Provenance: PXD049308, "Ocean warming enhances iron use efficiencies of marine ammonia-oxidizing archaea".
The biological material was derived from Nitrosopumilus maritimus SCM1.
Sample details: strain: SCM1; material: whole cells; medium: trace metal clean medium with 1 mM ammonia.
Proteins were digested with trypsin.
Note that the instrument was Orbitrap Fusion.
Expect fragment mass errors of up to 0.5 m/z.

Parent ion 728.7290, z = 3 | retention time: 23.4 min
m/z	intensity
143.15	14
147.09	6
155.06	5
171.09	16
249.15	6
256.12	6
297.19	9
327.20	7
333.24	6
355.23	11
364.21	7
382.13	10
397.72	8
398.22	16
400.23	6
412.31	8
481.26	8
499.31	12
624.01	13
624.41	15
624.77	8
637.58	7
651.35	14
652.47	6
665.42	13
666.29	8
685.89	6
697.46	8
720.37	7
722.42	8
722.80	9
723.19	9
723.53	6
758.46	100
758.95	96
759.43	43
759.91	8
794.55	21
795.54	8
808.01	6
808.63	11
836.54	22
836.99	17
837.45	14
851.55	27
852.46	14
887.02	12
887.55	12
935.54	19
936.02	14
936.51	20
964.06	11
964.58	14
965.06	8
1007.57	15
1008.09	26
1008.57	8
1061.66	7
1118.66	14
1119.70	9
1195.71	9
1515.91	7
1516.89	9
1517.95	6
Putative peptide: GLSGPTGVPGDKGPIGPPGPIGEK
ID confidence: near certain, 99%
Modifications: none
Elemental formula: C97H158N26O31
Monoisotopic mass: 2183.1586 Da
Precursor mass error: +3.0 ppm
Explained intensity: 47%
Cleavages seen: 16 of 23
Protein: Collagen triple helix repeat (Nmar_0682, A9A489)
Order taken from the database: G1-L2, P9-D11, P18-I21, G22-E23
Peak assignments:
  143.15 a2
  147.09 y1
  171.09 b2
  297.19 b4-H2O
  333.24 y3
  398.22 y8 2+
  412.31 b5
  624.01 y13 2+
  651.35 b8-H2O
  652.47 b8-H2O isotope
  697.46 y7
  722.80 prec-H2O 3+
  758.46 y16 2+
  794.55 y8
  795.54 y8 isotope
  808.01 y17 2+
  836.54 y18 2+
  851.55 y9
  852.46 y9 isotope
  887.02 y19 2+
  935.54 y20 2+
  964.06 y21 2+
  964.58 y10
  1007.57 y22 2+
  1061.66 y11
  1118.66 y12
  1119.70 y12 isotope
  1515.91 y16